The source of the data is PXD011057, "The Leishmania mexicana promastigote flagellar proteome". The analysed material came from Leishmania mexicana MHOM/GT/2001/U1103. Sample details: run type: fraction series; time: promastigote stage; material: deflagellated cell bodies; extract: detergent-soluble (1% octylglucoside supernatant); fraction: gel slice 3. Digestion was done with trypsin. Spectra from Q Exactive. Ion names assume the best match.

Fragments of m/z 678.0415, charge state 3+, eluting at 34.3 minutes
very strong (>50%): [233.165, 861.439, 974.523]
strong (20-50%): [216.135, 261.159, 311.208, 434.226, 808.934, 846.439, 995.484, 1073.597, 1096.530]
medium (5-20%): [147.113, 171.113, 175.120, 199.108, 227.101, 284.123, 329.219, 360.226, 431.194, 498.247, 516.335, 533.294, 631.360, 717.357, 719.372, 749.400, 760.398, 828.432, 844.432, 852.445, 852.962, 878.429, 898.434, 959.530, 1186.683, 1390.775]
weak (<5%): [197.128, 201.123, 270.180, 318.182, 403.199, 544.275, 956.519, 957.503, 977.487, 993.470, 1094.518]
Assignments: 147.11 is y1, 360.23 is y3, 516.34 is y4, 631.36 is y5, 760.40 is y6, 861.44 is y7, 974.52 is y8, 1073.60 is y9, 1186.68 is y10, 1390.78 is y12, 808.93 is y14++, 852.45 is y15++, 216.14 is b2, 329.22 is b3, 846.44 is b8, 959.53 is b9, 844.43 is y7-NH3, 956.52 is y8-H2O, 957.50 is y8-NH3, 199.11 is b2-NH3, 311.21 is b3-H2O, 828.43 is b8-H2O, 201.12 is internal-LS, 227.10 is internal-PE, 233.17 is internal-FL-CO, 261.16 is internal-FL, 284.12 is internal-PEG, 318.18 is internal-GFL, 431.19 is internal-PEGF, 544.28 is internal-PEGFL
Candidate sequences:
1) SKLSPEGFLVLTEDRNVK (prob. 99%)
Modifications: none
Chemical formula: C90H150N24O29
Theoretical neutral mass: 2031.1001 Da
Explained intensity: 73%
Protein: NAD-specific glutamate dehydrogenase (LMXM_15_1010, E9AQA0)
Measured neutral mass: 2031.103 Da